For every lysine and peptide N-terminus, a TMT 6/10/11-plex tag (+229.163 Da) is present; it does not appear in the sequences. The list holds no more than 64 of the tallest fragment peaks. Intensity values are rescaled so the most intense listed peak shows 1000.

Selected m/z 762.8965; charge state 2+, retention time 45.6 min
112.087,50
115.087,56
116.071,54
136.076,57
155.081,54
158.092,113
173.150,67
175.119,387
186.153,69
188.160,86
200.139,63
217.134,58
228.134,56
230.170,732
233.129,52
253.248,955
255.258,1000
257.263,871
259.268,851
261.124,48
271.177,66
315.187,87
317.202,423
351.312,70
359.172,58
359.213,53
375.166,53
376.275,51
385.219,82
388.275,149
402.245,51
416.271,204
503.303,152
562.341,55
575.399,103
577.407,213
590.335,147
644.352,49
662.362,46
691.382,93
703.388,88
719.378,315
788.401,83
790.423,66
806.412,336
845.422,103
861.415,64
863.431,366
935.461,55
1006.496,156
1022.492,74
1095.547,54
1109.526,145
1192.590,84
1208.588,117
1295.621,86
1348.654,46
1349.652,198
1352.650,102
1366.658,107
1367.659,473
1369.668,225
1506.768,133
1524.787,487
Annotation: y1 +R 175.119 | y3 +NL 402.245 | y5 +P[Oxidation]F 662.362 | y8 +ESG 935.461 | y9 +S 1022.492 | y10 +S 1109.526 | y11 +V 1208.588 | b1 +S 317.202 | b2 +V 416.271 | b3 +S 503.303 | b4 +S 590.335 | b5 +E 719.378 | b6 +S 806.412 | b7 +G 863.431 | y1-NH3 158.092 | y2-NH3 271.177 | y3-NH3 385.219 | b6-H2O 788.401 | b7-H2O 845.422 | a2 388.275 | a4 562.341 | a5 691.382 | prec 1524.787 | P[Oxidation]FN internal 375.166 | imm R-NH3 112.087 | whole tag 230.170
Proposed sequence: SVSSESGP[Oxidation]FNLR - 0.75 or something else - 0.25
Observed mass: 1523.778 Da

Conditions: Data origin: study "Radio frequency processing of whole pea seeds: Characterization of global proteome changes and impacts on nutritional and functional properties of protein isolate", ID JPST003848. Taxonomy: Lathyrus oleraceus subsp. oleraceus. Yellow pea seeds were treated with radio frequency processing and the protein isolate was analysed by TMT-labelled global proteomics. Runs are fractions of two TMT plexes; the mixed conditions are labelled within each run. Protein digestion was performed with trypsin. Instrument: Q Exactive.